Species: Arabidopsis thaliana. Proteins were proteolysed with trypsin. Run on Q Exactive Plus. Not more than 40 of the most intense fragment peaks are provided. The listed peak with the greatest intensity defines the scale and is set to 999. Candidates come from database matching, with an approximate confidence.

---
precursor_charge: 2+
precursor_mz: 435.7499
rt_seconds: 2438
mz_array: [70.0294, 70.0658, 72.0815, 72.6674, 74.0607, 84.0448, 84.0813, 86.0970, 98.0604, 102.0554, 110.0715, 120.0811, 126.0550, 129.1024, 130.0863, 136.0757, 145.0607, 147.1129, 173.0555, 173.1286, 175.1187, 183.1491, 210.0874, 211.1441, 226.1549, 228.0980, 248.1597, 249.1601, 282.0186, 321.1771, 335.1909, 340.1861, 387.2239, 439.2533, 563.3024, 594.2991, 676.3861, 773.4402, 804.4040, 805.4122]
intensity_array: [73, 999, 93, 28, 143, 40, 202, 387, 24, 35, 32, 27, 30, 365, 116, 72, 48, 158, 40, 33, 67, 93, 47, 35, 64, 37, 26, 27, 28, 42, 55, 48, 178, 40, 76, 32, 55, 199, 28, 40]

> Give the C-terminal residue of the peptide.
Lysine, symbol K.

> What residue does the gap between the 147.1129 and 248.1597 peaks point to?
Subtraction gives 101.0468, which matches the residue mass of threonine (T) (101.0477).

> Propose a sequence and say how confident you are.
PPIEVSTK
Est. probability: 99%

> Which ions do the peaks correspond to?
70.0658: immonium P
72.0815: immonium V
74.0607: immonium T
84.0448: immonium E-H2O
84.0813: immonium K-NH3
86.0970: immonium L/I
102.0554: immonium E
129.1024: y1-H2O
130.0863: y1-NH3
147.1129: y1
183.1491: internal-PI-CO
211.1441: internal-PI
248.1597: y2
335.1909: y3
340.1861: internal-PIE
387.2239: y7++
439.2533: internal-PIEV
563.3024: y5
676.3861: y6
773.4402: y7

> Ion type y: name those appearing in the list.
y1, y2, y3, y5, y6 and y7.

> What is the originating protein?
Soluble inorganic pyrophosphatase 4 (PPA4, Q9LFF9), residues 3 to 10.

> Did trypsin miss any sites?
There are none.

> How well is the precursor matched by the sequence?
The m/z should be 435.7502 in theory, so the error is -0.7 ppm.